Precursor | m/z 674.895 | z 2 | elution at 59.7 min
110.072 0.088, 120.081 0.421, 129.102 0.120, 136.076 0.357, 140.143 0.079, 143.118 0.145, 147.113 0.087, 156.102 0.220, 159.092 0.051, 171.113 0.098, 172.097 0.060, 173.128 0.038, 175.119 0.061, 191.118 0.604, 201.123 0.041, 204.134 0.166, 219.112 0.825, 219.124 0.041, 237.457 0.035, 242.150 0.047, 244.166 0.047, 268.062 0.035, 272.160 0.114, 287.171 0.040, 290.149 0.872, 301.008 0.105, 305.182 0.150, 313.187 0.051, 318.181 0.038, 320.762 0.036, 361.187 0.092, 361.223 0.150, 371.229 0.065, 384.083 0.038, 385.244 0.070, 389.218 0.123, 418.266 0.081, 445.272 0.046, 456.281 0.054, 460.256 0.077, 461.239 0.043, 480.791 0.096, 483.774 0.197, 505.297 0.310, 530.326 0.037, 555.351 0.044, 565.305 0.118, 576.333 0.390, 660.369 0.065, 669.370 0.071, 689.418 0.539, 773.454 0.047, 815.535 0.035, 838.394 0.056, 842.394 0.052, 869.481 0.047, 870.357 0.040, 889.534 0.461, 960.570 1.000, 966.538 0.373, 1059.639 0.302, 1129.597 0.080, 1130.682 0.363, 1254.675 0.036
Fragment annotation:
147.113	y1
204.134	y2
305.182	y3
418.266	y4
505.297	y5
576.333	y6
689.418	y7
889.534	y8
445.272	y8^2
960.570	y9
480.791	y9^2
1059.639	y10
530.326	y10^2
1130.682	y11
219.112	b2
290.149	b3
389.218	b4
460.256	b5
660.369	b6
773.454	b7
129.102	y1-H2O
287.171	y3-H2O
191.118	a2
361.223	a4
143.118	int AV-CO
171.113	int AV
173.128	int SL-CO
201.123	int SL
242.150	int AVA
244.166	int AK(+72.02)-CO
272.160	int AK(+72.02)
318.181	int FAV
371.229	int VAK(+72.02)
385.244	int AK(+72.02)L
456.281	int AK(+72.02)LA
120.081	immonium F
Proposed sequence: AFAVAK(+72.02)LASLTGK
Confidence: 0.90
Lower-ranked matches: n/a
Backbone bonds with an ion: 11 of 12 | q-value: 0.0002

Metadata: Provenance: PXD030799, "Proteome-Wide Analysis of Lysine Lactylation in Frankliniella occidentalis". Species: Frankliniella sp. BIOUG14947-G11. Conditions of this sample: material: whole insect; extract: anti-lactyllysine immunoaffinity enrichment. Proteins were subjected to digestion with trypsin. Tandem mass spectra were obtained on Q Exactive HF by means of HCD fragmentation.